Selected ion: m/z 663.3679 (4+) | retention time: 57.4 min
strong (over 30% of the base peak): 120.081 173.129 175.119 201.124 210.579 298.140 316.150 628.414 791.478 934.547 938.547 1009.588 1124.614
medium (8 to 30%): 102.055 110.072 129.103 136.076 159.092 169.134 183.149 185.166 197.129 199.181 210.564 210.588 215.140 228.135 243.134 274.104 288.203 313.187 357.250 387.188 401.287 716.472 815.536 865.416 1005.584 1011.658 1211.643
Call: SVHIDAANGVGAGALAQLAPLLGEHLR - 60%; another sequence or form - 40%
Peak annotations: {"imm E": 102.06, "imm H": 110.07, "y1": 175.12, "y2": 288.20, "b9": 865.42, "y8": 934.55, "y9": 1005.58}

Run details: Sample from Macrostomum lignano. Experimental condition: strain: DV1; material: tail tissue; extract: deglycosylated. Proteins were proteolysed with trypsin. Instrument: Q Exactive, HCD.